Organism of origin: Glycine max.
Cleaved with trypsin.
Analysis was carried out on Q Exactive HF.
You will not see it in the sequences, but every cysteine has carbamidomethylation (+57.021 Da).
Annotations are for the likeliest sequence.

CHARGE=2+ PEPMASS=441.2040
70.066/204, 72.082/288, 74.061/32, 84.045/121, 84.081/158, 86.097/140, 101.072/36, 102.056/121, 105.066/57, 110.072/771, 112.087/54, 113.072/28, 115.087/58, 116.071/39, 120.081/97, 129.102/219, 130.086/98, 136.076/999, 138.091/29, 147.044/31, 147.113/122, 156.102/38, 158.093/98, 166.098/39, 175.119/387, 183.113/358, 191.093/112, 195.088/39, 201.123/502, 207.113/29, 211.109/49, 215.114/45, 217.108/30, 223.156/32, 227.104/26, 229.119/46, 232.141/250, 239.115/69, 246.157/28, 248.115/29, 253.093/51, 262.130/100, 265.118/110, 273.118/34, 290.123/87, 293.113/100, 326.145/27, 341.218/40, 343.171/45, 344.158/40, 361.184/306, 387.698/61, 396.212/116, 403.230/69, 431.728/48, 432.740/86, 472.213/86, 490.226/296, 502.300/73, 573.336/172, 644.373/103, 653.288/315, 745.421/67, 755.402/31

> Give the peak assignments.
175.119 [y1], 232.141 [y2], 361.184 [y3], 490.226 [y4], 653.288 [y5], 229.119 [b2], 158.093 [y1-NH3], 215.114 [y2-NH3], 343.171 [y3-H2O], 344.158 [y3-NH3], 472.213 [y4-H2O], 211.109 [b2-H2O], 102.056 [a1], 201.123 [a2], 265.118 [internal YE-CO], 293.113 [internal YE], 72.082 [imm. V], 84.045 [imm. E-H2O], 112.087 [imm. R-NH3], 136.076 [imm. Y]

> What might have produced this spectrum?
{"EVYEEGR": "secure"}

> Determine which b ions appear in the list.
b2.